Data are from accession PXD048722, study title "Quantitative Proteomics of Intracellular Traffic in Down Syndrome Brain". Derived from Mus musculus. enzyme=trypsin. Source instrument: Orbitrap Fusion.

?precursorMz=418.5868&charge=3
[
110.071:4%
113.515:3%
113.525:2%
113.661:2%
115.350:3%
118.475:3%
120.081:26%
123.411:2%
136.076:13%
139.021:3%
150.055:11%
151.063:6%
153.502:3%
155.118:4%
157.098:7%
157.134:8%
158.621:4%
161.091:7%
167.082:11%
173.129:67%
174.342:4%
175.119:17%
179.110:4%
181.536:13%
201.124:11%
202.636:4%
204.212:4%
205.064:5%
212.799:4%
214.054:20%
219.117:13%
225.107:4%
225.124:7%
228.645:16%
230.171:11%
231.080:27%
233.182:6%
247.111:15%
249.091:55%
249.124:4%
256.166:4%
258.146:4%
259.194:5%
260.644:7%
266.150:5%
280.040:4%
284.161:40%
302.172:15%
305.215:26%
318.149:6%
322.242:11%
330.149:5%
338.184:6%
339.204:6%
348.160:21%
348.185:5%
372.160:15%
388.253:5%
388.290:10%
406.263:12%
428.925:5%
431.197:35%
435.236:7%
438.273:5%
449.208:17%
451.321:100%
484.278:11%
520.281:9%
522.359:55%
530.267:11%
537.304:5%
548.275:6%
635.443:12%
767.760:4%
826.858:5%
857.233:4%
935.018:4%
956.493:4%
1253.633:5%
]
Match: SLTM[Oxidation]VALAK[TMTpro]
Confidence: confident, 99%
Mods: oxidation on M4 and a TMTpro tag on K9
Formula: C49[13C]7H101N11[15N]2O16S
Calculated monoisotopic mass: 1252.7385 Da
Mass error: +0.0 ppm
Share of listed intensity explained: 48%
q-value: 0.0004
From protein: Serine beta-lactamase-like protein LACTB, mitochondrial (Lactb, Q9EP89)
Protein's organism: Mus musculus
Neutral mass: 1252.739 Da
Fragment annotation: 451.321 [y1], 522.359 [y2], 635.443 [y3], 201.124 [b2], 302.172 [b3], 449.208 [b4], 548.275 [b5], 284.161 [b3-H2O], 431.197 [b4-H2O], 484.278 [b5-CH4SO], 530.267 [b5-H2O], 173.129 [a2], 520.281 [a5], 256.166 [int. ALA], 318.149 [int. M[Oxidation]VA], 330.149 [int. TM[Oxidation]V-H2O], 348.160 [int. TM[Oxidation]V], 305.215 [tag ion]